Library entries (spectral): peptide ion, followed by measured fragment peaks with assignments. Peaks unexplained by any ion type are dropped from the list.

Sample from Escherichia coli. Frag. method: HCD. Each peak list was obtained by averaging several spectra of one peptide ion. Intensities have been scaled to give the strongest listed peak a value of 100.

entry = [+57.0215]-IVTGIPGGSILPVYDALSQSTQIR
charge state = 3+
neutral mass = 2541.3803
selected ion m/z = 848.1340
m/z (Th)  RelativeIntensity  Ion
175.1208  40  y1
197.1301  27  PV internal
201.1250  10  VT internal
212.1046  18  PGG internal
242.1881  78  a2
270.1835  59  b2
288.2057  73  y2
299.1368  16  PGGS internal
350.1346  10  YDA internal
360.1939  11  PVY internal
371.2318  15  b3
410.2432  86  b4-H2O
412.2233  30  PGGSI internal
416.2650  14  y3
475.2209  33  PVYD internal
513.3460  30  a5
517.3120  21  y4
541.3400  79  b5
542.3503  9  b5 iso1
546.2618  14  PVYDA internal
604.3481  40  y5
659.3446  9  PVYDAL internal
732.4049  34  y6
819.4377  77  y7
821.4526  13  b9-H2O
932.5168  30  y8
934.5488  10  b10-H2O
1003.5610  33  y9
1118.5912  27  y10
1281.6462  38  y11
1380.7166  9  y12
1477.7789  100  y13
1590.8407  10  y14
$$$$
Probability: 0.99

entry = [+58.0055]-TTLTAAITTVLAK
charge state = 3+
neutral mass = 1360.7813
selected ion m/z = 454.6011
m/z (Th)  RelativeIntensity  Ion
129.1033  34  y1-H2O
130.0875  15  y1-NH3
132.0669  34  a1
147.1141  34  y1
200.1425  15  y2-H2O
201.1246  22  y2-NH3
203.1046  18  TT internal
218.1517  63  y2
233.1151  30  a2
243.0991  47  b2-H2O
261.1099  35  b2
284.1625  42  TTV-H2O internal
302.1735  17  TTV internal
331.2366  53  y3
356.1836  41  b3-H2O
415.2580  12  ITTV internal
430.3065  39  y4
457.2341  83  b4-H2O
475.2433  22  b4
528.2714  99  b5-H2O
531.3546  54  y5
546.2785  21  b5
617.3194  25  b6
632.4026  100  y6
$$$$
Probability: 0.99